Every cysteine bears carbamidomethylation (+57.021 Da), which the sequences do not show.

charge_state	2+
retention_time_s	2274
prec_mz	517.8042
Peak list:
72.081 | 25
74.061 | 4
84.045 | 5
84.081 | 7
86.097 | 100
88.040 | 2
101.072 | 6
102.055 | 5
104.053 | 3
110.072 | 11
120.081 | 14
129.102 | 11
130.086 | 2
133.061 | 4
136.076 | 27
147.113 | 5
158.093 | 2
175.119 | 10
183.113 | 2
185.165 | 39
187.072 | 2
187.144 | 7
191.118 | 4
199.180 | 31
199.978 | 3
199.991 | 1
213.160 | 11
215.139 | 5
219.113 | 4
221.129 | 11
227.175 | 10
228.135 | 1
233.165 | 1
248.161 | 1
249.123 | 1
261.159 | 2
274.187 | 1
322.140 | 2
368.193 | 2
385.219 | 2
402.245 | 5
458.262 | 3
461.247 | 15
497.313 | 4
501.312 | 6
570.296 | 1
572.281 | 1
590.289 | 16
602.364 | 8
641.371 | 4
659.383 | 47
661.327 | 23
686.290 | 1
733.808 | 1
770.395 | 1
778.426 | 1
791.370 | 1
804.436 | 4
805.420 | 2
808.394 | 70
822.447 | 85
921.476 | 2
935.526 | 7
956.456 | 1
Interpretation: VLYGTVQVR (99%)
Error: +1.8 ppm; Bonds covered: 8 of 8; Neutral mass: 1033.594 Da; Order not shown by the fragments: none
Fragment annotation:
- Imm-L/I, 86.10
- y7, 822.45
- y6, 659.38
- a2, 185.17
- Imm-Y, 136.08
- Imm-V, 72.08
- b2, 213.16
- y1, 175.12
- y5, 602.36
- y8, 935.53
- y4, 501.31
- Imm-Q, 101.07
- Imm-Q-17, 84.05
- y3, 402.25
- y7-18, 804.44
- Imm-T, 74.06
- y6-18, 641.37
- y3-17, 385.22
- y1-17, 158.09
- y7-17, 805.42
- YGT internal, 322.14
- y2, 274.19
- VQ internal, 228.14
Likely co-fragmented peptide: IIFAEGGATR (2+), giving b2 227.18, y5 461.25, y6 590.29, y7 661.33, y8 808.39, y9 921.48

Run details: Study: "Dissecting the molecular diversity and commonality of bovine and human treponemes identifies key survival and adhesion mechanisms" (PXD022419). Experimental condition: organism: Treponema phagedenis; material: cell pellet. Protein digestion was performed with trypsin. Tandem mass spectra were obtained on Q Exactive.